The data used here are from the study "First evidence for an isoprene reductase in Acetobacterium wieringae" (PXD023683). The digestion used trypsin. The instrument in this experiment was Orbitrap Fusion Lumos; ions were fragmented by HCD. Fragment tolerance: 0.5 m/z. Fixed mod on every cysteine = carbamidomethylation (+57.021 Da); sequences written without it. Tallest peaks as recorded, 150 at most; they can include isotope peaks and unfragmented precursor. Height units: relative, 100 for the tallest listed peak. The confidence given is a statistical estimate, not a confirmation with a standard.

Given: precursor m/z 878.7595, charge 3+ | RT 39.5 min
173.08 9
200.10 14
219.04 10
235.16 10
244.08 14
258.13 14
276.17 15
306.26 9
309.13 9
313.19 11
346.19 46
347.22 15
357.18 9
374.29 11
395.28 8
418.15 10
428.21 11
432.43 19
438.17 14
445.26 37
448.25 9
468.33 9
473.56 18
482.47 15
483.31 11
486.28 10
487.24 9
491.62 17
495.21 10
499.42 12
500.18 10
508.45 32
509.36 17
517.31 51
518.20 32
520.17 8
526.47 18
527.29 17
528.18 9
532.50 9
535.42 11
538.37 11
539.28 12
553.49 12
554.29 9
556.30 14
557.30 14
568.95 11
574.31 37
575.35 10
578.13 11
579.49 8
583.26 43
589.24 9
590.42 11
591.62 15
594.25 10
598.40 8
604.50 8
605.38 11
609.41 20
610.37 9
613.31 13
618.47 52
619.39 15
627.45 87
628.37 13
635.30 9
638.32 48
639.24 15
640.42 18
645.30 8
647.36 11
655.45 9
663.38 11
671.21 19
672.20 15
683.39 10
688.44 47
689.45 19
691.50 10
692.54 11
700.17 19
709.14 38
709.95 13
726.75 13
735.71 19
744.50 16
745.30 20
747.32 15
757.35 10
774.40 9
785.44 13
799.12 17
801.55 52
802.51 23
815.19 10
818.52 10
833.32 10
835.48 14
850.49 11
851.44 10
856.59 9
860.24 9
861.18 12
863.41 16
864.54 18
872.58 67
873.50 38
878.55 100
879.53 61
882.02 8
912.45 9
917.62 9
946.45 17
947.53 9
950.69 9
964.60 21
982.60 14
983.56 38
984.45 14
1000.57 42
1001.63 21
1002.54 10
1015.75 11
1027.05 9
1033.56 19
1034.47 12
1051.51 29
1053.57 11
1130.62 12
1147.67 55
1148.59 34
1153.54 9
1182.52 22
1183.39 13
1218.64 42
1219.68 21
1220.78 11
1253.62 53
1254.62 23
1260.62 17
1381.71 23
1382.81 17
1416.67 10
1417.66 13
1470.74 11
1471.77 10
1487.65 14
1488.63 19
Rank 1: SIGHQDPGATSMAYAFQAINEVAQK, very high, 99%
PTMs: none
Chemical formula: C114H176N32O38S
Calculated monoisotopic mass: 2633.2544 Da
Share of listed intensity explained: 47%
Backbone bonds with an ion: 17 of 24
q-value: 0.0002
Stretches of unproven order: S1-G3, Q5-D6, G8-A9, T10-S11, A23-K25
Interpreted peaks: 258.13 is b3; 346.19 is y3; 395.28 is b4; 432.43 is b9^2; 445.26 is y4; 526.47 is b11^2; 556.30 is y5-H2O; 557.30 is y5-NH3; 574.31 is y5; 575.35 is y5 iso1; 618.47 is b13-H2O^2; 627.45 is b13^2; 638.32 is b6; 639.24 is b6 iso1; 688.44 is y6; 689.45 is y6 iso1; 691.50 is y12^2; 709.14 is b14^2; 744.50 is b15^2; 774.40 is b8-H2O; 801.55 is y7; 802.51 is y7 iso1; 863.41 is b9; 872.58 is y8; 873.50 is y8 iso1; 882.02 is b17^2; 917.62 is b18^2; 946.45 is b10-H2O; 947.53 is b10-H2O iso1; 950.69 is y18^2; 982.60 is y9-H2O; 983.56 is y9-NH3; 984.45 is y9-NH3 iso1; 1000.57 is y9; 1001.63 is y9 iso1; 1051.51 is b11; 1130.62 is y10-NH3; 1147.67 is y10; 1148.59 is y10 iso1; 1182.52 is b12; 1183.39 is b12 iso1; 1218.64 is y11; 1219.68 is y11 iso1; 1253.62 is b13; 1254.62 is b13 iso1; 1381.71 is y12; 1382.81 is y12 iso1; 1416.67 is b14; 1487.65 is b15